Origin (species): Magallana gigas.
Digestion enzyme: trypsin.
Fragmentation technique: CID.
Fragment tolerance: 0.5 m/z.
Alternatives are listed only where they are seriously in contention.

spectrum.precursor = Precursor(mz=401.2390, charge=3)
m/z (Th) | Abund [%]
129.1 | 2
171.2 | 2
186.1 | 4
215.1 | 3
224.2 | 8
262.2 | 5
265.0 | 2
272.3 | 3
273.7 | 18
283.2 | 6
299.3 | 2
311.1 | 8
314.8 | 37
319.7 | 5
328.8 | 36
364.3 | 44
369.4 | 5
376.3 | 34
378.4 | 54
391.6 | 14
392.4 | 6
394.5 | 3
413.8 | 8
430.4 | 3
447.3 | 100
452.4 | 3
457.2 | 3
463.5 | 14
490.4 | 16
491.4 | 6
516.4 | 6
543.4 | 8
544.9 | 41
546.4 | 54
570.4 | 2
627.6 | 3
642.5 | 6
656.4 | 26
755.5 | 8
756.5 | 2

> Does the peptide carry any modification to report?
No modifications to list.

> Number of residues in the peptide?
Its length is 11 residues.

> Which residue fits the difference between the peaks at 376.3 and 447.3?
The separation is 71.0, consistent with alanine (A) at residue mass 71.0.

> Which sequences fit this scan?
IGKFPLVANSR
Est. probability: 99%

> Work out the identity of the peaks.
262.2 (y2+), 376.3 (y3+), 447.3 (y4+), 546.4 (y5+), 273.7 (y5++), 452.4 (y8++), 516.4 (y9++), 544.9 (y10++), 171.2 (b2+), 299.3 (b3+), 543.4 (b5+), 272.3 (b5++), 656.4 (b6+), 328.8 (b6++), 755.5 (b7+), 378.4 (b7++), 413.8 (b8++)